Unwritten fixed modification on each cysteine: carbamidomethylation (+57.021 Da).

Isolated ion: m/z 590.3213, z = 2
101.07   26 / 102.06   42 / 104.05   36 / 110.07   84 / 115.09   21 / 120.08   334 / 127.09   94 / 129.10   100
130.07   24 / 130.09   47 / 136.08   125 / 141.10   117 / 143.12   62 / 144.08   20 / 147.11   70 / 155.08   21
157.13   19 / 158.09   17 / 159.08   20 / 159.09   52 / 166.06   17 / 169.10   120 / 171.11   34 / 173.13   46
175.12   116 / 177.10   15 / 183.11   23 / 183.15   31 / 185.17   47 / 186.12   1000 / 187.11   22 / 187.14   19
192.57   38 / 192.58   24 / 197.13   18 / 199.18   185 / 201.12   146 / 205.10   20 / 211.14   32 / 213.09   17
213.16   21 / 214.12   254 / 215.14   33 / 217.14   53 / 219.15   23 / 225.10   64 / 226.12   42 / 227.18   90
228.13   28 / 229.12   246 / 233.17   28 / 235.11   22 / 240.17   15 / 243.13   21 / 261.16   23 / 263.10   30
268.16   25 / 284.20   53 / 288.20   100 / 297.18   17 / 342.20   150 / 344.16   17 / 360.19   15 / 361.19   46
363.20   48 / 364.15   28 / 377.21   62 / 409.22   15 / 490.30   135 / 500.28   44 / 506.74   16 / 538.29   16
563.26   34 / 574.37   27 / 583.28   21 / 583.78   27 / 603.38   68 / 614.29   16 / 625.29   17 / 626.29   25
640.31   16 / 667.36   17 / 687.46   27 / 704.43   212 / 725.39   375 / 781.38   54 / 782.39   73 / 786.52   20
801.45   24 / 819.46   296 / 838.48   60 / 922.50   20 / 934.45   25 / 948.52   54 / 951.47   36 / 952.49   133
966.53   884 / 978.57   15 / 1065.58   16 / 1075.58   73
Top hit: NVFN(deam)TILTTR
Assignment confidence: confident, 99%
Explained intensity: 48%; Taxon: Homo sapiens; Precursor neutral mass: 1178.628 Da; Order not fixed by the main ion series: N1-V2
Peak labels: 186.12: a2, 966.53: y8, 120.08: immonium F, 819.46: y7, 214.12: b2, 704.43: y6, 490.30: y4, 175.12: y1, 603.38: y5, 377.21: y3, 948.52: y8-18, 361.19: b3, 215.14: int TI, 263.10: int FN(deam), 364.15: int FN(deam)T, 801.45: y7-18, 235.11: int FN(deam)-28, 187.14: int TI-28, 197.13: int TI-18, 158.09: y1-17, 344.16: b3-17, 360.19: y3-17
Likely co-fragmented peptide: LLGLGVTDFSR (2+), giving 227.18: b2, 284.20: b3, 409.22: y3, 625.29: y5, 781.38: y7

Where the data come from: The sample is from Homo sapiens. Sample conditions: material: saliva; clinical group: healthy; fraction: 4. MS/MS fragmentation: HCD.